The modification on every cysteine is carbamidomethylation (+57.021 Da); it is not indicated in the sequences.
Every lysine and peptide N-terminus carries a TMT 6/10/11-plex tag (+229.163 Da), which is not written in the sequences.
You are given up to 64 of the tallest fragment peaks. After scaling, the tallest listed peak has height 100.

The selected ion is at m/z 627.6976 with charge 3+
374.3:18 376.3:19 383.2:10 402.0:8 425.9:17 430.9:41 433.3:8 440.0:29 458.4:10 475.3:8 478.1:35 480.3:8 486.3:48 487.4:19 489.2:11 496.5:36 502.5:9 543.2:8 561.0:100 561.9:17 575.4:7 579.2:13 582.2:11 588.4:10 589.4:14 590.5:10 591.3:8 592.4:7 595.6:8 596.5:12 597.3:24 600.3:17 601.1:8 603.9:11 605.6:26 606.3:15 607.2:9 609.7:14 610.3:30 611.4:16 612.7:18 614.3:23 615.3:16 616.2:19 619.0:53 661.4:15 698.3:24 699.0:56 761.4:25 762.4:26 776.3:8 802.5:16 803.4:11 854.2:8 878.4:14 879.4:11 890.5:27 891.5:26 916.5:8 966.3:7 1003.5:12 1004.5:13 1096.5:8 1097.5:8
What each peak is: 383.2: b5(2+), 440.0: b6(2+), 480.3: b2, 486.3: y4, 487.4: y4+i, 496.5: b7(2+), 502.5: y8(2+), 561.0: b8(2+), 614.3: y5, 698.3: b10(2+), 761.4: y6, 854.2: b13(2+), 878.4: b6, 890.5: y7, 1003.5: y8
First choice: HLPTSIIEFQPTLR - 0.99
Modified residues: only the fixed ones; Monoisotopic mass: 1880.0723 Da; Bond coverage: 8 of 13; Neutral mass: 1880.071 Da

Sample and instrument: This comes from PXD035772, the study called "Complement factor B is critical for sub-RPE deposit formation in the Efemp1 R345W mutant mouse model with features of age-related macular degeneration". The biological material was derived from Mus musculus. For digestion, trypsin was used. Which instrument and fragmentation? Orbitrap Fusion Lumos and CID. The fragment scans are low resolution (about ±0.5 m/z).